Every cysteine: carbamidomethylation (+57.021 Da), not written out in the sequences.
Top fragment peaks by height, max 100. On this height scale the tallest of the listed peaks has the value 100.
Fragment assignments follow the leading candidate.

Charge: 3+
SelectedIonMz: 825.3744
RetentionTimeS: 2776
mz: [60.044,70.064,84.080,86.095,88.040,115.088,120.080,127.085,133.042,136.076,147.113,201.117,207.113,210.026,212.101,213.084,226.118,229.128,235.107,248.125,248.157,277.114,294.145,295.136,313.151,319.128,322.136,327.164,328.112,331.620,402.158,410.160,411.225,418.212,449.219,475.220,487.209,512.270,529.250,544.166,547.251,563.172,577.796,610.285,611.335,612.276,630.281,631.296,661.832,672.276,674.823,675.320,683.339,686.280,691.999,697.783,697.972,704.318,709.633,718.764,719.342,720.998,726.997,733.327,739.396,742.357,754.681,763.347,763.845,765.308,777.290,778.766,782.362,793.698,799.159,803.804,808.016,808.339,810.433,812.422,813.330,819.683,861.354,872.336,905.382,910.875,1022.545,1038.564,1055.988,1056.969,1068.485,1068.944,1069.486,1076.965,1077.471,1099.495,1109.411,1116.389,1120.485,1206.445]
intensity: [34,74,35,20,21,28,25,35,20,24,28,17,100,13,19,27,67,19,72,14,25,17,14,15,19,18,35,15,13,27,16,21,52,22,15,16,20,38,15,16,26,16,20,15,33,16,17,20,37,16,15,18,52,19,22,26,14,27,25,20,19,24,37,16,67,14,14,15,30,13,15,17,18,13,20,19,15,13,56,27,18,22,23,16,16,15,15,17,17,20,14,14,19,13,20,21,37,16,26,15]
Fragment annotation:
  60.044 a1
  70.064 immonium P
  84.080 immonium K-NH3
  88.040 immonium D
  120.080 immonium F
  133.042 immonium C(cam)
  136.076 immonium Y
  147.113 y1
  207.113 a2
  226.118 int(PQ)
  229.128 int(GK[Carbamyl])
  235.107 b2
  248.125 y4-NH3²⁺
  248.157 y2
  294.145 a3
  313.151 int(SPQ)
  322.136 b3
  327.164 int(PQT)
  328.112 int(PDD)
  411.225 y3
  512.270 y4
  529.250 b5-H2O
  547.251 b5
  611.335 y5
  630.281 b6-H2O
  674.823 y12-NH3²⁺
  675.320 y12-NH3²⁺ 13C
  683.339 y12²⁺
  719.342 b7
  739.396 y6
  763.347 y13²⁺
  810.433 y7
  819.683 prec-NH3³⁺
  905.382 y16-NH3²⁺
  1038.564 y9
  1076.965 y19²⁺
  1077.471 y19²⁺ 13C
  1109.411 b10
  1120.485 y20²⁺
Likeliest peptide: SFSPQTADDCPDDGK[Carbamyl]AQVTYTK, probability 90%
Modifications: carbamylation on K15
Precursor mass error: +12.5 ppm
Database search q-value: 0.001
Precursor neutral mass: 2473.101 Da

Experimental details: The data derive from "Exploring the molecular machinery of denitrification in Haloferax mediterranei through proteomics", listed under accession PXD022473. The sample material stems from Haloferax mediterranei ATCC 33500. Experimental condition: strain: R-4 (ATCC 33500); material: membrane fraction (detergent micelles); genotype: wild type; treatment: anaerobic with 50 mM nitrate (denitrifying); time: 6 days anaerobic incubation; medium: 20% salt water with 0.5% yeast extract; extract: Triton X-100 solubilised membrane proteins; method: reversed-phase peptide LC, positive ESI QTOF, Auto MS/MS. The enzyme used for digestion was trypsin. Fragmentation was carried out by CID.